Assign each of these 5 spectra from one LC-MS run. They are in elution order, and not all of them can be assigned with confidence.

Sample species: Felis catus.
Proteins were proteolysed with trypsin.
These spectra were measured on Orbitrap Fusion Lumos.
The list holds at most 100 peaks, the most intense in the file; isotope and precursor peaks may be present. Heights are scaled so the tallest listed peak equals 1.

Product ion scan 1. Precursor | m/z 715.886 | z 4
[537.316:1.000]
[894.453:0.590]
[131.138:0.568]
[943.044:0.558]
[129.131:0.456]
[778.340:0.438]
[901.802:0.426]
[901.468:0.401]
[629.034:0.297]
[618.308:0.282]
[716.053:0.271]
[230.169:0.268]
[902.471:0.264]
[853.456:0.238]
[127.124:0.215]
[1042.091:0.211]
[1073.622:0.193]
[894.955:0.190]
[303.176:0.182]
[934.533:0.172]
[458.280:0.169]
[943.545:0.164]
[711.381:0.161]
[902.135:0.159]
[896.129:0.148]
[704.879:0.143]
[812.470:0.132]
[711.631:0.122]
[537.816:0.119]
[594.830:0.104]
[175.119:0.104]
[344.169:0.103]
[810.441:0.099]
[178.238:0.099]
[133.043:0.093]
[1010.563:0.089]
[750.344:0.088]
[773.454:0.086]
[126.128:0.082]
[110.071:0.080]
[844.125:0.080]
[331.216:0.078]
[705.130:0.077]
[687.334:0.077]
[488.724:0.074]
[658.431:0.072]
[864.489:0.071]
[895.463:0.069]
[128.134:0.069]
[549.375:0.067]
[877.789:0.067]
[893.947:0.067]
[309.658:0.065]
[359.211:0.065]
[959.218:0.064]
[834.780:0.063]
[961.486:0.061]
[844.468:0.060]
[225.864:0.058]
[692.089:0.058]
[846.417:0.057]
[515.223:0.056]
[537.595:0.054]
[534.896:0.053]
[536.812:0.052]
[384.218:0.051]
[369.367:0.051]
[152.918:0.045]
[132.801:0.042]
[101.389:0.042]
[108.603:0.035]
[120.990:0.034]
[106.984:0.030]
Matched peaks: no ion series assigned
Call: unidentified

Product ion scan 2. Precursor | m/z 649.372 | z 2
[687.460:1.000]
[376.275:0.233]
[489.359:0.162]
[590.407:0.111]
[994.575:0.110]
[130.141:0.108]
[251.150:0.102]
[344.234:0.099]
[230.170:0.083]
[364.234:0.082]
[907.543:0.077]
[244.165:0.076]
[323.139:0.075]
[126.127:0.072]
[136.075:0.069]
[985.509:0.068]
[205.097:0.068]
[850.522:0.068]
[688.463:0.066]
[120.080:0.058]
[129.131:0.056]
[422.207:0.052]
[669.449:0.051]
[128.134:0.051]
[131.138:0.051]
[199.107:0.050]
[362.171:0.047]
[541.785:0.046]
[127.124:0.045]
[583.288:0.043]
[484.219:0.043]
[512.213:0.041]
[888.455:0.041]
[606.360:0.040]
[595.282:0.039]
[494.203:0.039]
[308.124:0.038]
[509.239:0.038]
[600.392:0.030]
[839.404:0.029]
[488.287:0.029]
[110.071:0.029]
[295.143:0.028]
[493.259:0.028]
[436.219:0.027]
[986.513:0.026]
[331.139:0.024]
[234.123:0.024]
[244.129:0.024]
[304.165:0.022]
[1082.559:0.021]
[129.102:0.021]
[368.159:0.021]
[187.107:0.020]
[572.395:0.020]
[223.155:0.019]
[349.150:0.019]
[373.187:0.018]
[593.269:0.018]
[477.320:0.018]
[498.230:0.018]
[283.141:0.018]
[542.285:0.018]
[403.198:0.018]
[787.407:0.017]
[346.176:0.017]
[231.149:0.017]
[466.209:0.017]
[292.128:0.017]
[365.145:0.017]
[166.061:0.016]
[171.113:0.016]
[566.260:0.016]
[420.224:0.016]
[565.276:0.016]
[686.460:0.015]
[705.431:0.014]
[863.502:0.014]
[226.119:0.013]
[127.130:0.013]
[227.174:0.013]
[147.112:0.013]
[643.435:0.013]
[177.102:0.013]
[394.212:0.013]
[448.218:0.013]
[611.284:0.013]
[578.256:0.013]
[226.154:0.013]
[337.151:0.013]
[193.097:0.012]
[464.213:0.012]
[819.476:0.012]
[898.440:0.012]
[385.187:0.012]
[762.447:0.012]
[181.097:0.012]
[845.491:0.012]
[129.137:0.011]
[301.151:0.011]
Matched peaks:
y1	376.275
y2	489.359
y3	590.407
y4	687.460
y5	850.522
y6	907.543
y7	994.575
b2	205.097
b3	304.165
b5	448.218
b6	611.284
y3-H2O	572.395
y4-H2O	669.449
b4-H2O	373.187
b6-H2O	593.269
a2	177.102
a5	420.224
a6	583.288
int(PT-CO)	171.113
int(PT-H2O)	181.097
int(VS)	187.107
int(PT)	199.107
int(GVS-H2O)	226.119
int(GVS)	244.129
int(GVSG)	301.151
int(SGY)	308.124
int(YPT)	362.171
F immonium	120.080
Y immonium	136.075
cleaved tag	230.170
reporter ion	126.127
reporter ion	127.124
reporter ion	127.130
reporter ion	128.134
reporter ion	129.131
reporter ion	129.137
reporter ion	130.141
reporter ion	131.138
y4 iso1	688.463
Call: FGVSGYPTIK[TMT6plex] [0.99]
Monoisotopic mass: 1296.7281 Da | Bonds covered: 8 of 9 | Protein: Protein disulfide-isomerase (PDIA4, A0ABI8A4T8) | Residues: 282-291

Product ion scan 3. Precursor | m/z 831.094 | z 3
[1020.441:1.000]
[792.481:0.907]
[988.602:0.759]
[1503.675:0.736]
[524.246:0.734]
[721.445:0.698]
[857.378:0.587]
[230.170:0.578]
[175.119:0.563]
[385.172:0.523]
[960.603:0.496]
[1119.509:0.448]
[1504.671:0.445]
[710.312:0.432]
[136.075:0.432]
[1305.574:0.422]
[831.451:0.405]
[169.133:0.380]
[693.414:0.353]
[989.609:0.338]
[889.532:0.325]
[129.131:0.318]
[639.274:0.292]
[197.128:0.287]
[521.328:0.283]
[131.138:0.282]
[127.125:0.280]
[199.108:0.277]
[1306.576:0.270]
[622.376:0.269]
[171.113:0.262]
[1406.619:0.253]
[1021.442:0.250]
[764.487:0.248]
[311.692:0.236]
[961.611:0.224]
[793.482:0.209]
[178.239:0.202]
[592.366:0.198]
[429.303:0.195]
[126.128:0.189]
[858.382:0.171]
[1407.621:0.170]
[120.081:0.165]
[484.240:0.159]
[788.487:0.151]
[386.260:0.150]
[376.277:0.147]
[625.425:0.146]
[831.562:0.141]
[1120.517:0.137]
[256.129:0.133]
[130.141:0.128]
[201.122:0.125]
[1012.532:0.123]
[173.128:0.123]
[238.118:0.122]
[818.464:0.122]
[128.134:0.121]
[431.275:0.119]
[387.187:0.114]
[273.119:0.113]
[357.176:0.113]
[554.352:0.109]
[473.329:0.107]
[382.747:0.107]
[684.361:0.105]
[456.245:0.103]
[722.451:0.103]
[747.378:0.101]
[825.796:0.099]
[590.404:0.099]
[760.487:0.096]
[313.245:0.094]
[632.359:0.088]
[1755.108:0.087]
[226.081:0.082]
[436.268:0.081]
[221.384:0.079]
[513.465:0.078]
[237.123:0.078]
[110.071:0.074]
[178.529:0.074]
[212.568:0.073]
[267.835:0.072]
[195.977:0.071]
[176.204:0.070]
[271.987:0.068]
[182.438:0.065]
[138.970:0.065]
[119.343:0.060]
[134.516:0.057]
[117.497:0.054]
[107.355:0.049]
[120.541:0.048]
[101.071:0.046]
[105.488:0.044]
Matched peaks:
y1	175.119
y4	524.246
y5	639.274
y6	710.312
y7	857.378
y8	1020.441
y9	1119.509
y11	1305.574
y12	1406.619
y13	1503.675
b2	201.122
b4	721.445
b5	792.481
b6	889.532
b7	988.602
y2-NH3	273.119
b6-H2O++	436.268
a2	173.128
a5	764.487
a7	960.603
int(PV-CO)	169.133
int(PT-CO)	171.113
int(PV)	197.128
int(PT)	199.108
int(PTG-H2O)	238.118
int(PTG)	256.129
int(PTGE)	385.172
int(TGEV)	387.187
int(K[TMT6plex]A)	429.303
int(PTGEV)	484.240
int(YK[TMT6plex])	521.328
int(YK[TMT6plex]A)	592.366
int(TYK[TMT6plex])	622.376
int(K[TMT6plex]APV)	625.425
int(TYK[TMT6plex]A)	693.414
F immonium	120.081
Y immonium	136.075
cleaved tag	230.170
reporter ion	126.128
reporter ion	127.125
reporter ion	128.134
reporter ion	129.131
reporter ion	130.141
reporter ion	131.138
b4 iso1	722.451
b5 iso1	793.482
y7 iso1	858.382
a7 iso1	961.611
b7 iso1	989.609
y8 iso1	1021.442
y9 iso1	1120.517
y11 iso1	1306.576
y12 iso1	1407.621
y13 iso1	1504.671
Call: VTYK[TMT6plex]APVPTGEVYFADSFDR [0.99]
Monoisotopic mass: 2490.2634 Da | Bonds covered: 14 of 19 | Protein: Calnexin (CANX, A0ABI7ZKC6) | Residues: 59-78

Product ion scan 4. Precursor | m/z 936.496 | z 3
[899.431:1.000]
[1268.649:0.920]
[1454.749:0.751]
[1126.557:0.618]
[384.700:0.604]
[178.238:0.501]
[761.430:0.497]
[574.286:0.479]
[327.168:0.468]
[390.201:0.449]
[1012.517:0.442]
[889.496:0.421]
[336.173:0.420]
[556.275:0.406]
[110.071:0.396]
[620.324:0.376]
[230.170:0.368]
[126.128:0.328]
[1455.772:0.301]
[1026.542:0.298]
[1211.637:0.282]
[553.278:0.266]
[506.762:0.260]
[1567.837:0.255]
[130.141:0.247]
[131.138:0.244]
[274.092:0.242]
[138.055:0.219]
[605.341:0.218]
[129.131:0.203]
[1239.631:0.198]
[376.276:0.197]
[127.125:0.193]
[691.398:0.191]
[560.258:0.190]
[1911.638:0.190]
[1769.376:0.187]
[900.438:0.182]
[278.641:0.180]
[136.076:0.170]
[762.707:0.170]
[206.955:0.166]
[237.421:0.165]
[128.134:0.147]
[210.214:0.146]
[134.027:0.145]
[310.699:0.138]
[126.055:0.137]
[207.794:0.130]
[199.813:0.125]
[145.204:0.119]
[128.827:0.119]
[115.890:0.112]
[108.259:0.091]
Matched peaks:
y5	605.341
y7	761.430
y8	889.496
y9	1026.542
y11	1211.637
y12	1268.649
y14	1454.749
y15	1567.837
b1	390.201
b3	574.286
b6	899.431
b7	1012.517
b8	1126.557
b9	1239.631
b3-H2O	556.275
int(PPMIN)	553.278
H immonium	110.071
Y immonium	136.076
cleaved tag	230.170
reporter ion	126.128
reporter ion	127.125
reporter ion	128.134
reporter ion	129.131
reporter ion	130.141
reporter ion	131.138
b6 iso1	900.438
Call: [TMT6plex]-C[Carbamidomethyl]PSPPMINLISVGGQHQGVYGLPR with an M+1 precursor [0.99]
Monoisotopic mass: 2805.4621 Da | Bonds covered: 13 of 23 | Protein: Palmitoyl-protein thioesterase 1 (PPT1, A0ABI8AIZ6) | Residues: 128-151

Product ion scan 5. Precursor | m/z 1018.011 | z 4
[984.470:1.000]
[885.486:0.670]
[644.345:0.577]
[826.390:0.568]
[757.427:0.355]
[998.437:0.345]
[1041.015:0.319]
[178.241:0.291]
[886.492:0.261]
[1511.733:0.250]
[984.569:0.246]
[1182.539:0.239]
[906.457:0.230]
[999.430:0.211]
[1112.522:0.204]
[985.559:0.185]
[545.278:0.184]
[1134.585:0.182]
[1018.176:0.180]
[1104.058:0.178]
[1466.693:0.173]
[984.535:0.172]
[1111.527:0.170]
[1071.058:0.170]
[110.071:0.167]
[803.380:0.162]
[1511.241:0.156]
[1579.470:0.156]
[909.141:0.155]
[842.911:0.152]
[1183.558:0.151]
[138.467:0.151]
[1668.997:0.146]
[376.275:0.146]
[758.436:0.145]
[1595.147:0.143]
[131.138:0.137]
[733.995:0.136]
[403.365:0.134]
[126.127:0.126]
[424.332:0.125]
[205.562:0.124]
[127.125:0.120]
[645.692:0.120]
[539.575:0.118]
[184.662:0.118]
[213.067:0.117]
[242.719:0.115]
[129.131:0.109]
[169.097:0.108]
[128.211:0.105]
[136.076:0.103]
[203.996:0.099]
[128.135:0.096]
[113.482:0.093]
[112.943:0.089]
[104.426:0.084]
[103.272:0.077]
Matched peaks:
y7	826.390
y9	998.437
y10	1111.527
y11	1182.539
y14	1466.693
b3	545.278
b4	644.345
b5	757.427
b6	885.486
b7	984.569
H immonium	110.071
Y immonium	136.076
reporter ion	126.127
reporter ion	127.125
reporter ion	128.135
reporter ion	129.131
reporter ion	131.138
b5 iso1	758.436
b6 iso1	886.492
y10 iso1	1112.522
Call: [TMT6plex]-GEEVLQVPM[Oxidation]SSTSPDRVFFHLNAVALGDGGLYTC[Carbamidomethyl]R with an M+1 precursor [0.80]